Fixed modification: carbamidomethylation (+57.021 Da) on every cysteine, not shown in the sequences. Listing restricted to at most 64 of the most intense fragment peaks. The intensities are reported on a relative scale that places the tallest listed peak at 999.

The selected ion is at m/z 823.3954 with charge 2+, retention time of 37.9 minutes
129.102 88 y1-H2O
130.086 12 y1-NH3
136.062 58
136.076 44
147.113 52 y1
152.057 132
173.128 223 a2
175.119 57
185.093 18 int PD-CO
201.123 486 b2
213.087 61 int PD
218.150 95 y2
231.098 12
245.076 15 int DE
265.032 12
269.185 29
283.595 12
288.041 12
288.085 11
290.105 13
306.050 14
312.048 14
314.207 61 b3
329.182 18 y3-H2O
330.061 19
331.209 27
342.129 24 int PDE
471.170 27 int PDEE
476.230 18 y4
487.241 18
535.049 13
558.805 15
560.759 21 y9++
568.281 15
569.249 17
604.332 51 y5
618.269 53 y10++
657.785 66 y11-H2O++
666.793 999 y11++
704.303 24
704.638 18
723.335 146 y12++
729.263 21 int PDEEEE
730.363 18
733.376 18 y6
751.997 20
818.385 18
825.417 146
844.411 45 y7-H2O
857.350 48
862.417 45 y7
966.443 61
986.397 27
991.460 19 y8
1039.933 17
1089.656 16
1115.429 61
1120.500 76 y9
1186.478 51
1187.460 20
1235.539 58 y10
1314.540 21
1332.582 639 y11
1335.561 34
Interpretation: SLIPDEEEEKEEAK - secure, 99%
PTMs: none
Molecular formula: C69H112N16O30
Precursor mass error: +2.0 ppm

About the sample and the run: Taxon: Homo sapiens. Conditions of this sample: material: peripheral blood mononuclear cell nuclear extract; treatment: none (nuclear proteome); extract: nuclear extract, FASP digest; method: label-free, SAX fractionation; fraction: SAX pH 3. Ions fragmented via HCD.